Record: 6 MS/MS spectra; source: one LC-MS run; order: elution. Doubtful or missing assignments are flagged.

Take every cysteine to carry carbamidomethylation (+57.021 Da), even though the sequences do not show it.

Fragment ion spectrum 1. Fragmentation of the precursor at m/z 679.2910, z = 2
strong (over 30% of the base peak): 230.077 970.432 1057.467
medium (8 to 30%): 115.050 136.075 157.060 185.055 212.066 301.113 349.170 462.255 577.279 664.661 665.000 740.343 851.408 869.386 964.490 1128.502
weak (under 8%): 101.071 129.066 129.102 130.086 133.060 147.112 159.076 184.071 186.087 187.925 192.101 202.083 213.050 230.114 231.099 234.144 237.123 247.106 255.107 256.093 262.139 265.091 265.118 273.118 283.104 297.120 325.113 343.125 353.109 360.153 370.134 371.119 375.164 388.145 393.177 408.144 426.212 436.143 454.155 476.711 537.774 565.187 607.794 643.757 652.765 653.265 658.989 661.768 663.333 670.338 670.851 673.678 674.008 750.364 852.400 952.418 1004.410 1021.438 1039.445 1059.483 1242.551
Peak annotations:
147.112,y1
262.139,y2
349.170,y3
462.255,y4
577.279,y5
740.343,y6
869.386,y7
970.432,y8
1057.467,y9
1128.502,y10
1242.551,y11
230.077,b2
301.113,b3
388.145,b4
129.102,y1-H2O
130.086,y1-NH3
952.418,y8-H2O
476.711,y8-H2O++
1039.445,y9-H2O
212.066,b2-H2O
213.050,b2-NH3
283.104,b3-H2O
370.134,b4-H2O
371.119,b4-NH3
202.083,a2
273.118,a3
360.153,a4
159.076,internal AS
186.087,internal NA
231.099,internal TE
136.075,Y immonium
Proposed sequence: N[Deamidated]NASTEYDLSDK - toss-up, 50%; alternatively NN[Deamidated]ASTEYDLSDK - toss-up, 45%
The peaks do not settle the modification site.
Organism: Nezara viridula

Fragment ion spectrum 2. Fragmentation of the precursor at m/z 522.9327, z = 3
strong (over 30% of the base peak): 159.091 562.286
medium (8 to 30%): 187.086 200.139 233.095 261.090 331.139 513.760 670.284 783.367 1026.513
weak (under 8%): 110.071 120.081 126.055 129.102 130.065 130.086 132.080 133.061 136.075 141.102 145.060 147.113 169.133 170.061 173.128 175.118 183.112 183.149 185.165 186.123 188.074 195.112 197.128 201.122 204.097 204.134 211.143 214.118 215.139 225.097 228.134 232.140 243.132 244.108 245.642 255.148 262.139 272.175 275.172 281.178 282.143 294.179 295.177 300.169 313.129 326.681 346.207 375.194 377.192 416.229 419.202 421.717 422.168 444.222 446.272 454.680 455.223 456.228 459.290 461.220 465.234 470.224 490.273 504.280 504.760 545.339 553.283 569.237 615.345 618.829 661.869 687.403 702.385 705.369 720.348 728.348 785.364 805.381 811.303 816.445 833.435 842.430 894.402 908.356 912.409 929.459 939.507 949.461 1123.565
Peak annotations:
175.118,y1
446.272,y4
545.339,y5
705.369,y6
842.430,y7
421.717,y7++
929.459,y8
465.234,y8++
1026.513,y9
513.760,y9++
1123.565,y10
562.286,y10++
618.829,y11++
145.060,b2
331.139,b3
444.222,b4
186.123,y3-H2O++
456.228,y8-H2O++
504.760,y9-H2O++
553.283,y10-H2O++
313.129,b3-H2O
416.229,a4
183.149,internal IP-CO
195.112,internal PP
197.128,internal TL-H2O
211.143,internal IP
215.139,internal TL
225.097,internal SH
244.108,internal GW
272.175,internal WI-CO
282.143,internal PPS
300.169,internal WI
419.202,internal PPSH
110.071,H immonium
159.091,W immonium
Proposed sequence: SGWIPPSHCVGTLR - near certain, 99%
Modified residues: only the fixed ones | Organism: Nezara viridula

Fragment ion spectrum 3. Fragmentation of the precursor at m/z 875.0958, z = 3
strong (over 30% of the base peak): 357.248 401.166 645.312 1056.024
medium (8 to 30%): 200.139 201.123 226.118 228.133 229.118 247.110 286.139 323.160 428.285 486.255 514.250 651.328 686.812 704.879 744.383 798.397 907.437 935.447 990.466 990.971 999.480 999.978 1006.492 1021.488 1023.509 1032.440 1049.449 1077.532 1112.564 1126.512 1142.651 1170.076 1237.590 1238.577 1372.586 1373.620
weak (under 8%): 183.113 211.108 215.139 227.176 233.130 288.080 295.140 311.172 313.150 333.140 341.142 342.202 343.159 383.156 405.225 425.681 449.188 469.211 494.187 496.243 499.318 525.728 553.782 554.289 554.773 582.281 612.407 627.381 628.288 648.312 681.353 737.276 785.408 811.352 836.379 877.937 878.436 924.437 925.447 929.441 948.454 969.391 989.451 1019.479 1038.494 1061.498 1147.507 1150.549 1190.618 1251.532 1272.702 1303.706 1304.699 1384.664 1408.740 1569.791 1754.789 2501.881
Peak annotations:
449.188,y3
645.312,y5
323.160,y5++
744.383,y6
907.437,y7
1021.488,y8
1150.549,y9
228.133,b2
343.159,b3
811.352,b7
924.437,b8
1023.509,b9
628.288,y5-NH3
211.108,b2-NH3
1006.492,b9-NH3
200.139,a2
311.172,internal PVN
341.142,internal PDQ
494.187,internal SENY
681.353,internal PDQQLV
925.447,b8 iso1
Proposed sequence: NLDPDQQLVTLFSENYVPVNCR at M+2 - near certain, 99%
Modified residues: only the fixed ones | Organism: Nezara viridula

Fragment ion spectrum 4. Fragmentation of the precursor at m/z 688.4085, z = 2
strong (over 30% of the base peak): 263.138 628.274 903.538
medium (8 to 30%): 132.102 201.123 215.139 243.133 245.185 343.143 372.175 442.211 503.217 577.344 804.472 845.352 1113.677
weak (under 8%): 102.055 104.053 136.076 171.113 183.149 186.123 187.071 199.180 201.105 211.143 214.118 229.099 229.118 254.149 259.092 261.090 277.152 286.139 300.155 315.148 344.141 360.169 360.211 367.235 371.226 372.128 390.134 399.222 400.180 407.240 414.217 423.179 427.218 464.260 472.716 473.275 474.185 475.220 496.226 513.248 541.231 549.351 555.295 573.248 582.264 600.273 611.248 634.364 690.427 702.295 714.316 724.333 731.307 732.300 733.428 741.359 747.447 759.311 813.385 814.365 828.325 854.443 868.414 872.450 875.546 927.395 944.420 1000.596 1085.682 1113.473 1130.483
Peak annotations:
263.138,y2
473.275,y4
171.113,b2
407.240,b4
464.260,b5
577.344,b6
690.427,b7
747.447,b8
804.472,b9
903.538,b10
1000.596,b11
1113.677,b12
549.351,a6
875.546,a10
1085.682,a12
214.118,internal GGV
254.149,internal GVP
367.235,internal GVPI
Proposed sequence: AVVHGILGGVPIPF - near certain, 99%
Modified residues: none | Organism: Nezara viridula

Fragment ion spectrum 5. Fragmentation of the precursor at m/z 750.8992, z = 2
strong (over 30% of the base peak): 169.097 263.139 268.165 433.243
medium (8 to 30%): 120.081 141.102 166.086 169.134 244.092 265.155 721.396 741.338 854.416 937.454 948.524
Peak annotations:
166.086,y1
265.155,y2
433.243,y4
244.092,b2
741.338,b7
854.416,b8
937.454,b9-H2O
268.165,internal PAV
120.081,F immonium
Proposed sequence: NEPTGELLTLPAVF - very likely, 90%
Modified residues: none | Organism: Nezara viridula

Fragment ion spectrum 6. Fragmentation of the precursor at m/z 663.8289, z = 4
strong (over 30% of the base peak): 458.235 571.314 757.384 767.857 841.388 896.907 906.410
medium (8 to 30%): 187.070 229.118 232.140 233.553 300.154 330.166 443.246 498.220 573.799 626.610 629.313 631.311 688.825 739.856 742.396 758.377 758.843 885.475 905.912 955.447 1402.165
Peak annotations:
232.140,y2
458.235,y4
571.314,y5
757.384,y7
885.475,y8
443.246,y8++
573.799,y11++
631.311,y12++
688.825,y13++
767.857,y15++
841.388,y16++
905.912,y17++
955.447,y18++
187.070,b2
300.154,b3
629.313,b6
742.396,b7
758.843,y15-H2O++
896.907,y17-H2O++
498.220,b5-H2O
229.118,internal DL
330.166,internal LTD
906.410,y17++ iso1
Proposed sequence: DALTDLLVEFGTDDGGFKGELPEGR at M+1 - near certain, 99%
Modified residues: none | Organism: Nezara viridula

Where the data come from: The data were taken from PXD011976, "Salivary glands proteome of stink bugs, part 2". The sample is from Nezara viridula. Experimental condition: material: salivary glands; sex and stage: mature female; extract: soluble protein extract, trypsin digest. Protease for the digest: trypsin. Measured on Q Exactive Plus.